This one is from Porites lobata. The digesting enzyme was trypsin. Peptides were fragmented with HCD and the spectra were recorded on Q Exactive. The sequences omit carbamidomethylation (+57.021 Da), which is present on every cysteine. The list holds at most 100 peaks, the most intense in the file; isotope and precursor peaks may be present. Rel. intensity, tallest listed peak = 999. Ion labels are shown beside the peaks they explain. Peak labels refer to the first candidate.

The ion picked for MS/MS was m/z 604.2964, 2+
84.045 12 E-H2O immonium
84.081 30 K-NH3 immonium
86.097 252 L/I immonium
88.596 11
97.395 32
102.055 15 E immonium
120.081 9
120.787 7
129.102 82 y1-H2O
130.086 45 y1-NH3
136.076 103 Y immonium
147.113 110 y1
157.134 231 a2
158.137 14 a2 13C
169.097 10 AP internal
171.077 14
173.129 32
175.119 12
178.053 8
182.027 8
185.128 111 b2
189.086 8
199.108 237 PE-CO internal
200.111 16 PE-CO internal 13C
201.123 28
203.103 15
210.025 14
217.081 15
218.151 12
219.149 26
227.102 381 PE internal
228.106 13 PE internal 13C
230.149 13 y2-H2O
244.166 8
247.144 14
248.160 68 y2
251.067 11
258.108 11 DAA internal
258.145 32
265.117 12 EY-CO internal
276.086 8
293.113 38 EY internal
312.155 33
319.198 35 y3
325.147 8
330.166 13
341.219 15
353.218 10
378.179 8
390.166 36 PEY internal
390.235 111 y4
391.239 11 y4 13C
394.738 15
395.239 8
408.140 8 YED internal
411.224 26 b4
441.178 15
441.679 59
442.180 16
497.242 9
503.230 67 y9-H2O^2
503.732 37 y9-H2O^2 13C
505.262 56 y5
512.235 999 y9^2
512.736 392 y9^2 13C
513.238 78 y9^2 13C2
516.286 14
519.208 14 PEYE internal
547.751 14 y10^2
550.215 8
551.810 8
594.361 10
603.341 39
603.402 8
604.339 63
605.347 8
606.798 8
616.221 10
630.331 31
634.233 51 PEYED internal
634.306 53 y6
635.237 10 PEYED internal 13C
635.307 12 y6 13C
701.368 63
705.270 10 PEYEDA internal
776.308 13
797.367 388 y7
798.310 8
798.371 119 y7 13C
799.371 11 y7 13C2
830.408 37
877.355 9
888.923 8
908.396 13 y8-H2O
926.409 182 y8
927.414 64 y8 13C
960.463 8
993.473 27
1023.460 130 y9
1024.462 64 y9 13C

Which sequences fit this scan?
LAPEYEDAATK [99%]

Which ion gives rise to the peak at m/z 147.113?
At m/z 147.113 the ion is y1, which denotes the last residue (K), charge 1+.

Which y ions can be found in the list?
y1, y2, y3, y4, y5, y6, y7, y8, y9 and y10.